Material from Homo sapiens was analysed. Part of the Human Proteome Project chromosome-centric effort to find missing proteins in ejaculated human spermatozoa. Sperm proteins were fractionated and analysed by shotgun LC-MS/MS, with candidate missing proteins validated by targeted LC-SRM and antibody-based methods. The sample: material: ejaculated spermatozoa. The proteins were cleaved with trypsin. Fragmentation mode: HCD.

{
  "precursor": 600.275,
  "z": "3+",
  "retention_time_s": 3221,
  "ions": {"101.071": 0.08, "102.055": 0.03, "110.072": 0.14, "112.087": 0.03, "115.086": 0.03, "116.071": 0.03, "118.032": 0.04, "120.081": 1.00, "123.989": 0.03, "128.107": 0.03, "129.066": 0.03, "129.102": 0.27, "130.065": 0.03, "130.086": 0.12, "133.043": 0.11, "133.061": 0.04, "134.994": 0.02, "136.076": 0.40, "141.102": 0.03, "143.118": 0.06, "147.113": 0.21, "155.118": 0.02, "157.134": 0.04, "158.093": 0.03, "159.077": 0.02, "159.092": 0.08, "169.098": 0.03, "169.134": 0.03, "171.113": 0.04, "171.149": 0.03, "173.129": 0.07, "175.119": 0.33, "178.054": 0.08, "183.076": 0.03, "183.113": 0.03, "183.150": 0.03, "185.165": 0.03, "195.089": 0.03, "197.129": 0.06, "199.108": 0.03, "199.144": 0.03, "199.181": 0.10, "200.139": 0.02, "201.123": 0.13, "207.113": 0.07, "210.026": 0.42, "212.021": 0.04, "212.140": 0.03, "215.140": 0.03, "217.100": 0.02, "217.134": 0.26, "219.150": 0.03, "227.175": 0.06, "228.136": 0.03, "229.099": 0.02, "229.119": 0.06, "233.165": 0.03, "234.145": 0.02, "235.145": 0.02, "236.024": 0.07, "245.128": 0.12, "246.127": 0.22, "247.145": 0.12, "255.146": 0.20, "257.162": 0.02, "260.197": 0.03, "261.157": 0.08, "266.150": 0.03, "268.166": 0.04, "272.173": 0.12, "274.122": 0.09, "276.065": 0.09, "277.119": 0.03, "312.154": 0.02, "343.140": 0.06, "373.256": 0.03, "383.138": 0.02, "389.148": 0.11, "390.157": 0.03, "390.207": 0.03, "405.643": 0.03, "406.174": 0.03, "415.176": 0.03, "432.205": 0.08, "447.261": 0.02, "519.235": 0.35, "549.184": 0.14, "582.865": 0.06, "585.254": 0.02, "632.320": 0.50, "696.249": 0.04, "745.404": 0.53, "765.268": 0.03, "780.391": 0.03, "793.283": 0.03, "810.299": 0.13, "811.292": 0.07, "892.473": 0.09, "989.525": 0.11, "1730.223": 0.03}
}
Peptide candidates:
  C[+57.0215]LDC[+57.0215]FNPFLLSC[+57.0215]PR - confident
Molecular formula: C78H119N21O22S3
Calculated monoisotopic mass: 1797.8001 Da
Intensity explained: 56%
Bond coverage: 12 of 13
Neutral mass: 1797.803 Da
Stretches of unproven order: C1-L2
Fragment matches: 112.087 imm(R-NH3), 120.081 imm(F), 133.043 a1, 158.093 y1-NH3, 173.129 internal-LS-CO, 175.119 y1, 183.113 internal-LS-H2O, 199.181 internal-LL-CO, 201.123 internal-LS, 217.134 internal-PF-CO, 227.175 internal-LL, 229.119 internal-LD, 245.128 internal-PF, 246.127 a2, 255.146 y2-NH3, 272.173 y2, 274.122 b2, 276.065 internal-DC[+57.0215], 389.148 b3, 415.176 y3-NH3, 432.205 y3, 519.235 y4, 549.184 b4, 632.320 y5, 696.249 b5, 745.404 y6, 810.299 b6, 892.473 y7, 989.525 y8